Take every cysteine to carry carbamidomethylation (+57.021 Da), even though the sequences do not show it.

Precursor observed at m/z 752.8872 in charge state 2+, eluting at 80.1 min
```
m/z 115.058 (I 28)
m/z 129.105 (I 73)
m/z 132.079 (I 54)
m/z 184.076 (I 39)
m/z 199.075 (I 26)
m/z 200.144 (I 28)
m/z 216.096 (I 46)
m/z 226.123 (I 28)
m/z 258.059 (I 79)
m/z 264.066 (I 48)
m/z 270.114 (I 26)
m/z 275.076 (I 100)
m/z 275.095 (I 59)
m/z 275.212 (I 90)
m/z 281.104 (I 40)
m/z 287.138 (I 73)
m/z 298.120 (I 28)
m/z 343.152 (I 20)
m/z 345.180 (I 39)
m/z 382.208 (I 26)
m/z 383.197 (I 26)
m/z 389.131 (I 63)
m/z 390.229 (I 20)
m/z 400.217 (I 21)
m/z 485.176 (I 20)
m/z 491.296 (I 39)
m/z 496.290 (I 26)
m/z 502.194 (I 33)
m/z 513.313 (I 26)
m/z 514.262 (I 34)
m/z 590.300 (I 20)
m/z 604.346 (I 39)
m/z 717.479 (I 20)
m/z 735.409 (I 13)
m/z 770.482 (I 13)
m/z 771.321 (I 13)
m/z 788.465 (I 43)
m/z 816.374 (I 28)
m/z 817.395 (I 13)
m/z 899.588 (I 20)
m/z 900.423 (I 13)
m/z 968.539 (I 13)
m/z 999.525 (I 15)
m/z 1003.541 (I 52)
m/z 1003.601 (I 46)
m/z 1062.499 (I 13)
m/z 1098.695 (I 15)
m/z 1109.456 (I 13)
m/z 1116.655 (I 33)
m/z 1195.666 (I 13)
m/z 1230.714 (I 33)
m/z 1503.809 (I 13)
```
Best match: NCNLSQALITDKK (fairly high)
Modifications: only the fixed ones
Theoretical neutral mass: 1503.7715 Da
Bond coverage: 4 of 12
Protein: Septum site-determining protein MinD (minD, O25098)
Protein's organism: Helicobacter pylori
Neutral mass: 1503.760 Da
Interpreted peaks: 258.06 b(2)-NH3; 275.08 b(2); 275.21 y(2); 287.14 internal SQA; 345.18 internal TDK; 389.13 b(3); 390.23 y(3); 400.22 internal LSQA; 485.18 b(4)-NH3; 770.48 y(7)-H2O; 771.32 b(7)-NH3; 1116.66 y(10); 1230.71 y(11)

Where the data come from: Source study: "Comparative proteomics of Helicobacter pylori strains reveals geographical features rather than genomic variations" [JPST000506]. Experimental condition: organism: Helicobacter pylori. For digestion, trypsin was used.